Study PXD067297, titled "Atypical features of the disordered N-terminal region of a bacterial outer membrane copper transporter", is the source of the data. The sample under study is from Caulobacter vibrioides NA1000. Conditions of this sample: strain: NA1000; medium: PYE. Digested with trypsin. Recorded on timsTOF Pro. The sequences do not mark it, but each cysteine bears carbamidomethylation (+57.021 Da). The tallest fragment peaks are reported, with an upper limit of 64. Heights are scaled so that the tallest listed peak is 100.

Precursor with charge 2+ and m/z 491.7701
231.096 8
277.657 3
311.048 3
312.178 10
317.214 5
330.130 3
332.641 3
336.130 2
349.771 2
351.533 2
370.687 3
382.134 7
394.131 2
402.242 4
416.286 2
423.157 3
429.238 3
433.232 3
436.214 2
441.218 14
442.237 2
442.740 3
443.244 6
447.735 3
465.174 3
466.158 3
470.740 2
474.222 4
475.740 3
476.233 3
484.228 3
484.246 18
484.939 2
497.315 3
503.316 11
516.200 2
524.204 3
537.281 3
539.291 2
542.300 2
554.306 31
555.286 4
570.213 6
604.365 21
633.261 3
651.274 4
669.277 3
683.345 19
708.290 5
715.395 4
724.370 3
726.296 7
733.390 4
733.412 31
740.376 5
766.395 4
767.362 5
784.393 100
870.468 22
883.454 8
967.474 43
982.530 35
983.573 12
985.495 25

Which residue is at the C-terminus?
That is arginine (R).

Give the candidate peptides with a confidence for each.
VVTELEHR, confident, 99%

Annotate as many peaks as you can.
784.393 [y6]; 982.530 [p]; 554.306 [y4]; 683.345 [y5]; 441.218 [y3]; 312.178 [y2]; 883.454 [y7]; 767.362 [y6-NH3]; 766.395 [y6-H2O]; 429.238 [b4]; 277.657 [y4^2]; 537.281 [y4-NH3]; 433.232 [y7-H2O^2]; 442.237 [y7^2]

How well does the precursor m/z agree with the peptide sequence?
Calculated m/z 491.7694 implies an error of +1.3 ppm.

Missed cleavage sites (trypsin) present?
None.

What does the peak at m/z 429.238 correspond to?
Ion: b4. m/z: 429.238. Corresponds to the first 4 residues (VVTE), charge 1+.

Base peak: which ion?
m/z 784.393 = y6; the last 6 residues (TELEHR), charge 1+.